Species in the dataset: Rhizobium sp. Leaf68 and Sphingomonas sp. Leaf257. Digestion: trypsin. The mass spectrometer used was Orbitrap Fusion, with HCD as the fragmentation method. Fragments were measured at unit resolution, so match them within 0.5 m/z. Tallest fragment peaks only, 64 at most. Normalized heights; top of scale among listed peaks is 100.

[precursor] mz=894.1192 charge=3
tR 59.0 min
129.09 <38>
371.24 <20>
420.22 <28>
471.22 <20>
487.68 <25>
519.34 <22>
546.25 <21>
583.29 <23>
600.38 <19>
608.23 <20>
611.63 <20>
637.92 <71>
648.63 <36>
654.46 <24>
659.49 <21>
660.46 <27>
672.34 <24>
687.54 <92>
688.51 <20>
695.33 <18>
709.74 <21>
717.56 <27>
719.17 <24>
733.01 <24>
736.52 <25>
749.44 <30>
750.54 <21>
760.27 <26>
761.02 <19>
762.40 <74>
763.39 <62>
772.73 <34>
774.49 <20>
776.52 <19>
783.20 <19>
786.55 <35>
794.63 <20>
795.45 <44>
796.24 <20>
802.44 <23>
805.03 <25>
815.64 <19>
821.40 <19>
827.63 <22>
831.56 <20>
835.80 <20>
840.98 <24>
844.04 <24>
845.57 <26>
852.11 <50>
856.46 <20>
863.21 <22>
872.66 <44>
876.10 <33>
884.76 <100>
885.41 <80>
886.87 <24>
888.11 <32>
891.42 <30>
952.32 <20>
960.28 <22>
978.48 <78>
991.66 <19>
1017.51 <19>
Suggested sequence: LKEVLAEHAPDAVTDLSEGGEVASSR (98%)
Mods: none
Elemental formula: C113H186N32O43
Precursor error: +0.2 ppm
Intensity explained: 35%
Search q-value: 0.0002
Precursor neutral mass: 2679.336 Da
Order not fixed by the main ion series: L1-E3, V4-A9, P10-A12, T14-D15, G19-E21, A23-R26
Marked peaks: 420.22 y_4 | 519.34 y_5 | 762.40 y_8 | 891.42 y_9 | 978.48 y_10 | 546.25 y_11++ | 845.57 y_17++ | 371.24 b_3 | 991.66 b_9 | 637.92 b_12++ | 687.54 b_13++ | 795.45 b_15++ | 852.11 b_16++ | 960.28 b_18++ | 786.55 b_15-H2O++ | 654.46 b_6 or y_13++ | 888.11 precursor-H2O+++